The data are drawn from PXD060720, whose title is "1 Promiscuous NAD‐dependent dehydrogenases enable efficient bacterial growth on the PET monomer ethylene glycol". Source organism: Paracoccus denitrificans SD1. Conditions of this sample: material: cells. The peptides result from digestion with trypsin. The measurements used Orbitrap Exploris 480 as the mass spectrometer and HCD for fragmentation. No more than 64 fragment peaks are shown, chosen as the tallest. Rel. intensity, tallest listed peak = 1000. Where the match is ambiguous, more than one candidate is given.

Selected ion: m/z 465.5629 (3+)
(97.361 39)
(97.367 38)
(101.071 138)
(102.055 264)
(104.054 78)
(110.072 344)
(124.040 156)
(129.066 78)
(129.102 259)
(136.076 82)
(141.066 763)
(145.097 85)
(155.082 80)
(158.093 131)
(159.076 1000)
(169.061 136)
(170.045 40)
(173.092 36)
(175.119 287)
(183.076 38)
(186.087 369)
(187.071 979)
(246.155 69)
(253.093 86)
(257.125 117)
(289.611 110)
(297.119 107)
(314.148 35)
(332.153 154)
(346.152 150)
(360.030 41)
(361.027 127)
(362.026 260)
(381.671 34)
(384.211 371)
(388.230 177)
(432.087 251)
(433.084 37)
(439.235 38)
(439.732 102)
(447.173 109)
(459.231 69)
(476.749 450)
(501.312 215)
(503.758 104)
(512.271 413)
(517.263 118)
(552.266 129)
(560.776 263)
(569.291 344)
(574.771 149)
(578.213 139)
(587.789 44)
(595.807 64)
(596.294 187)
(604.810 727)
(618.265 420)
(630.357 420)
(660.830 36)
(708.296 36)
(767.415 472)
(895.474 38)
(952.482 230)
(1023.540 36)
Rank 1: GEANAGQHEINVR
Posterior probability: 99%
Modifications: none
Formula: C56H91N21O21
Error: -2.1 ppm
Bonds covered: 10 of 12
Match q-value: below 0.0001
Neutral mass: 1393.667 Da
Interpreted peaks:
101.07  immonium Q
102.06  immonium E
110.07  immonium H
129.07  internal-AG
158.09  y1-NH3
159.08  a2
169.06  b2-H2O
175.12  y1
186.09  internal-AN
187.07  b2
257.13  internal-ANA
314.15  internal-ANAG
384.21  y6++
388.23  y3
439.24  y7-H2O++
439.73  y7-NH3++
476.75  y8++
501.31  y4
503.76  y9-NH3++
512.27  y9++
560.78  y10-NH3++
569.29  y10++
595.81  y11-H2O++
596.29  y11-NH3++
604.81  y11++
630.36  y5
767.42  y6
895.47  y7
1023.54  y9